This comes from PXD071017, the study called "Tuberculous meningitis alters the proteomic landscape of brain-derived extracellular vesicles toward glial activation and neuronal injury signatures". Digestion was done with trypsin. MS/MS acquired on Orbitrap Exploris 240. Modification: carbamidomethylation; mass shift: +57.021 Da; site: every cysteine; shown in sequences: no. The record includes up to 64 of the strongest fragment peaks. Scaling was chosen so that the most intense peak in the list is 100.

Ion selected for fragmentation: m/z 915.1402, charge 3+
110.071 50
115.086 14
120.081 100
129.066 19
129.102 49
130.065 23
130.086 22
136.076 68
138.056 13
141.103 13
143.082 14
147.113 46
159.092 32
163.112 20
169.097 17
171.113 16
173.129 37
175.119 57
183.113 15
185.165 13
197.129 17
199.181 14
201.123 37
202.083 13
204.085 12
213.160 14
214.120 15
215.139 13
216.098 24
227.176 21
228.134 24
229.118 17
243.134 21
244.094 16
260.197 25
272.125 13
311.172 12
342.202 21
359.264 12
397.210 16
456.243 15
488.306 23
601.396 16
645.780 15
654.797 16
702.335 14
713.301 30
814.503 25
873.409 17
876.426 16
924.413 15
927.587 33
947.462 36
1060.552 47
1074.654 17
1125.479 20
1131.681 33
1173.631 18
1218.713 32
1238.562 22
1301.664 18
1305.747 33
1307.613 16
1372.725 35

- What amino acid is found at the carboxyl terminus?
  Lysine, K.

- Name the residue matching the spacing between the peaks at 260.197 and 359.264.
  The gap equals 99.067 and corresponds to valine (V), which has a residue mass of 99.068.

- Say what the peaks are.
  immonium H 110.071
immonium F 120.081
b2 129.066
y1-H2O 129.102
y1-NH3 130.086
y1 147.113
int SI-CO 173.129
int SI-H2O 183.113
int VL-CO 185.165
int SI 201.123
int NS 202.083
int VL 213.160
int NV 214.120
int LE-CO 215.139
b3 216.098
int NL 228.134
int EV 229.118
int LE 243.134
y2 260.197
b4-H2O 311.172
int VLE 342.202
y3 359.264
int NVLE 456.243
y4 488.306
y5 601.396
b13-NH3++ 654.797
b7 713.301
y7 814.503
b9 924.413
y8 927.587
y9 1074.654
b11 1125.479
y10 1131.681
y11 1218.713
b12 1238.562
y12 1305.747

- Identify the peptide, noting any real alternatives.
  GASISHCPNSNLSLSSGFLNVLEVLK (confident, 99%)

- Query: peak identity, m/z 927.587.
  The signal at m/z 927.587 corresponds to y8, namely the last 8 residues (LNVLEVLK), charge 1+.